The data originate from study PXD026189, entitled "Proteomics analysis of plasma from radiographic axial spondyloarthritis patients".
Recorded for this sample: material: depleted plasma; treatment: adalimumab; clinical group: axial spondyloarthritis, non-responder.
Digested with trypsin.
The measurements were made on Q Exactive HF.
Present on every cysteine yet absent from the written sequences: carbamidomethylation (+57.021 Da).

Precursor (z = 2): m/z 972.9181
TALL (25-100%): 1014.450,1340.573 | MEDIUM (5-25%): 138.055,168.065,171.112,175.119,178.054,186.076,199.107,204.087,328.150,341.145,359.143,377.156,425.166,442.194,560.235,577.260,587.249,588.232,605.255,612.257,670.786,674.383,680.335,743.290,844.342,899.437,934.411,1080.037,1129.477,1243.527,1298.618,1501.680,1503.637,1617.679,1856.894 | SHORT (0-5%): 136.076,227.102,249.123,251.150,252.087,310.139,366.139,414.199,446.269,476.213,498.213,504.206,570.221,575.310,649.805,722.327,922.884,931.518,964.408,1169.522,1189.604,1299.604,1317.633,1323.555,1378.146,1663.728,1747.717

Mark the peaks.
y1 +R 175.119 | y3 +YC 498.213 | y4 +N 612.257 | y5 +M 743.290 | y6 +T 844.342 | y8 +GL 1014.450 | y9 +D 1129.477 | y10 +N 1243.527 | y11 +P 1340.573 | y11^2 670.786 | y12 +Y 1503.637 | y13 +N 1617.679 | b2 +TP 199.107 | b3 +E 328.150 | b4 +N 442.194 | b5 +Y 605.255 | y11-NH3 1323.555 | b3-H2O 310.139 | b4-NH3 425.166 | b5-H2O 587.249 | b5-NH3 588.232 | a2 171.112 | a4 414.199 | a5 577.260 | prec-NH3^2 964.408 | internal PE 227.102 | internal PEN 341.145 | internal PENY 504.206 | Y immonium 136.076

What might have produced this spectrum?
1. TPENYPNDGLTMNYCR - 99%

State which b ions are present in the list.
b2, b3, b4 and b5.

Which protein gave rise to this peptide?
Apolipoprotein(a) (LPA, P08519), residues 1651 to 1666.

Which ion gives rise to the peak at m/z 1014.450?
Peak at m/z 1014.450, assigned y8: the last 8 residues (GLTMNYCR), charge 1+.